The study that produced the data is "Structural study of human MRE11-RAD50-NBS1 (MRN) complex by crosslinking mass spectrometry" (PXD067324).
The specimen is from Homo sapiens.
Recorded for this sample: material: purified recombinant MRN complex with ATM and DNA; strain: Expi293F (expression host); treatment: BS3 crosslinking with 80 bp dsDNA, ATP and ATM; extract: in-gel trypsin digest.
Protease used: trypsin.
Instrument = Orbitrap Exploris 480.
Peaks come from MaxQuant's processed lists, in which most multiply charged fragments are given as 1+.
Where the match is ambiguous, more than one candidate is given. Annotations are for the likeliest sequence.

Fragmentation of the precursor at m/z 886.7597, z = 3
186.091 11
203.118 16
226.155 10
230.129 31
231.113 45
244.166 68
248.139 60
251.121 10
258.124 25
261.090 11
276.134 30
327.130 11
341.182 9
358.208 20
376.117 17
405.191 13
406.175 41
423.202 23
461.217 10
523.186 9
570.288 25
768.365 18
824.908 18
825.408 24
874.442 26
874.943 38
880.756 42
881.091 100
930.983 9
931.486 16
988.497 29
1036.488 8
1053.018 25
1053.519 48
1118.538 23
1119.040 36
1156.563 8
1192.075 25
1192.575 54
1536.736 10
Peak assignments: y2-H2O = 226.155; y2 = 244.166; a2 = 248.139; b2-H2O = 258.124; internal ME = 261.090; b2 = 276.134; internal NPD = 327.130; y3-NH3 = 341.182; y3 = 358.208; internal MED = 376.117; b3-H2O = 405.191; b3-NH3 = 406.175; b3 = 423.202; internal FMED = 523.186; y5 = 570.288; y13++ = 768.365; y14++ = 824.908; y14++ iso1 = 825.408; y15++ = 874.442; y15++ iso1 = 874.943; parent-H2O+++ = 880.756; parent-NH3+++ = 881.091; y16++ = 930.983; y16++ iso1 = 931.486; y17++ = 988.497; b17-NH3++ = 1036.488; y18++ = 1053.018; y18++ iso1 = 1053.519; y19++ = 1118.538; y19++ iso1 = 1119.040; y10 = 1156.563; y20++ = 1192.075; y20++ iso1 = 1192.575
Likeliest peptide: QFFMEDIVLANH[Carbamidomethyl]PDIFNPDNPK
Posterior probability: 0.70
Competing matches: none